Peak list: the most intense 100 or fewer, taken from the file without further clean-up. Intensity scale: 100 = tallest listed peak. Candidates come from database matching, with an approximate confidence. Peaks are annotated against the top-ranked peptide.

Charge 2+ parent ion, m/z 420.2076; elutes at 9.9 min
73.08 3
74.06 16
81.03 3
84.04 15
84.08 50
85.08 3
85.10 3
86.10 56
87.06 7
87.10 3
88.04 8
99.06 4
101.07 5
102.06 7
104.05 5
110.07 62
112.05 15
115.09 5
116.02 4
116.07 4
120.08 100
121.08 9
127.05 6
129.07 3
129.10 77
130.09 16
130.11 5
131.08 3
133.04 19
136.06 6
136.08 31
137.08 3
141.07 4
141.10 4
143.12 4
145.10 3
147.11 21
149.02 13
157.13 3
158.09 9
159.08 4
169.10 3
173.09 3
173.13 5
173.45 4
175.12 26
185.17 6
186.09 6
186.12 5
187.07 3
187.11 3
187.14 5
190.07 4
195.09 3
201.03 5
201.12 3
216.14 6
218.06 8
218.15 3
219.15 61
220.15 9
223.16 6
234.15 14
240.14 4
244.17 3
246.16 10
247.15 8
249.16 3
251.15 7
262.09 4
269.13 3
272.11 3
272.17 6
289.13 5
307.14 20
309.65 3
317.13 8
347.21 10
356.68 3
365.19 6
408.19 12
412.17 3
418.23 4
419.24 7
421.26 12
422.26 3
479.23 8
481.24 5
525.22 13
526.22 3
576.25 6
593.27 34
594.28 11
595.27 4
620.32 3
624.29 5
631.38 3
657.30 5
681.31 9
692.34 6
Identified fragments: 147.11 -> y1+ +K; 307.14 -> y2+ +C[+57.0215]; 408.19 -> y3+ +T; 479.23 -> y4+ +A; 593.27 -> y5+ +N; 692.34 -> y6+ +V; 247.15 -> b2+ +FV; 129.10 -> y1-H2O+; 130.09 -> y1-NH3+; 289.13 -> y2-H2O+; 576.25 -> y5-NH3+; 219.15 -> a2+; 74.06 -> immonium T; 84.08 -> immonium K-NH3; 87.06 -> immonium N; 120.08 -> immonium F; 133.04 -> immonium C(cam); 85.08 -> immonium K-NH3 isotope; 121.08 -> immonium F isotope; 130.11 -> y1-H2O+ isotope; 220.15 -> a2+ isotope; 594.28 -> y5+ isotope; 595.27 -> y5+ 2nd isotope
Candidate: FVNATC[+57.0215]K (confidence 0.99)
Molecular formula: C36H58N10O11S | Error: -0.1 ppm | Explained intensity: 47% | Backbone bonds with an ion: 6 of 6 | Precursor neutral mass: 838.401 Da

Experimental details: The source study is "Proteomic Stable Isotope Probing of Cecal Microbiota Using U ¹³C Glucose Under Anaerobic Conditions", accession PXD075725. Conditions of this sample: organism: mouse cecal microbiota; treatment: 100% U-13C glucose labelling; medium: deoxygenated M9 medium with 0.3 g/L sodium thioglycolate; setting: anaerobic incubation. Peptides were generated by digestion with trypsin. Instrument = Orbitrap Fusion Lumos; fragmentation = HCD.